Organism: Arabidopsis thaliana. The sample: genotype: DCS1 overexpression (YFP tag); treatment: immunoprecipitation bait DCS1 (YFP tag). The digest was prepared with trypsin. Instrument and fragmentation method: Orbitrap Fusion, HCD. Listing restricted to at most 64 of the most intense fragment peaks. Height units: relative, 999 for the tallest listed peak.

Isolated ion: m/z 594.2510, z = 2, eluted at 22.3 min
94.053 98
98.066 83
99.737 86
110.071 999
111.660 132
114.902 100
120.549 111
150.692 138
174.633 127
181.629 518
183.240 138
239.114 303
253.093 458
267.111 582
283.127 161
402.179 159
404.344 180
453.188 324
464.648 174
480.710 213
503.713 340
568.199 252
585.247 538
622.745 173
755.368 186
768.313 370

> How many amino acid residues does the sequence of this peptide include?
10 residues in total.

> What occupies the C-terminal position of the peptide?
That is tyrosine (Y).

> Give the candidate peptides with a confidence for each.
HEGEDISHTY
Assignment confidence: near certain, 99%
Runners-up: none found

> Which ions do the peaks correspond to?
110.071: H immonium | 267.111: b2 | 585.247: precursor-18^2 | 768.313: b7 | 503.713: b9^2 | 453.188: b8^2 | 239.114: a2 | 568.199: b5 | 283.127: y2 | 402.179: y3-18

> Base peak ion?
m/z 110.071 is labelled H immonium, which refers to the immonium ion of histidine.

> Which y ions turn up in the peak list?
y2.

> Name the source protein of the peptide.
Fructokinase-like 2, chloroplastic (FLN2, F4I0K2), residues 192 to 201; number of other genes with the same peptide: 3.

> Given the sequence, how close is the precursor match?
Compared with the calculated m/z (594.2518), the error amounts to -1.4 ppm.